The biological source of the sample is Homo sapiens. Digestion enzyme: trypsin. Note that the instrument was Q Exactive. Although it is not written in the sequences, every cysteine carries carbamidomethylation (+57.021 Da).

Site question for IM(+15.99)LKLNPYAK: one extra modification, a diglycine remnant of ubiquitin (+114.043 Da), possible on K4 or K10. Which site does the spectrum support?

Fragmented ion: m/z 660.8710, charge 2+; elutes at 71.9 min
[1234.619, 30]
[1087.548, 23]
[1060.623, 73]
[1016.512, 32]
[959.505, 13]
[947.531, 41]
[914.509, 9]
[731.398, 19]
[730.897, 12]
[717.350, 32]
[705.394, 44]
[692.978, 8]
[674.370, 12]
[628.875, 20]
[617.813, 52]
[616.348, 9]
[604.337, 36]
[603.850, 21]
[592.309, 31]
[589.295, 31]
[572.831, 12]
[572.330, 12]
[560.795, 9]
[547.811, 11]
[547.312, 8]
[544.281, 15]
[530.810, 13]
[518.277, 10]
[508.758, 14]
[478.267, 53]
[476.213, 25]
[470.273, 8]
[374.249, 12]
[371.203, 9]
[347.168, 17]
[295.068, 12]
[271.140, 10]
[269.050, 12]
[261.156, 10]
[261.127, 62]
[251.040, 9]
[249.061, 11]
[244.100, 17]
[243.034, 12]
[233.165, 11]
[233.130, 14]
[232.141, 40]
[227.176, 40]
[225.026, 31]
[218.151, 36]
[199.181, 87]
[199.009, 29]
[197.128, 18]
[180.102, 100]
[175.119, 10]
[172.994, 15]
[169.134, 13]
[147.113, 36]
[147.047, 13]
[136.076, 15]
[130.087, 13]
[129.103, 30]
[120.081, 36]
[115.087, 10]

The peptide is IM(+15.99)LK(+114.04)LNPYAK, with the modification on K4. y1 at 147.113, y4 at 478.267 and y6 at 705.394: consistent with K4, not with K10.

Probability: 0.99
What each peak is:
| m/z | ion |
|---|---|
| 129.103 | y1-H2O |
| 130.087 | y1-NH3 |
| 136.076 | immonium Y |
| 147.113 | y1 |
| 197.128 | b2-CH4SO |
| 218.151 | y2 |
| 233.130 | a2 |
| 261.127 | b2 |
| 470.273 | int. K(+114.04)LN |
| 478.267 | y4 |
| 530.810 | y8++ |
| 572.330 | y9-CH4SO++ |
| 572.831 | y9-CH4SO++ isotope |
| 592.309 | y5 |
| 604.337 | y9++ |
| 616.348 | b4 |
| 628.875 | p-CH4SO++ |
| 705.394 | y6 |
| 947.531 | y7 |
| 1060.623 | y8 |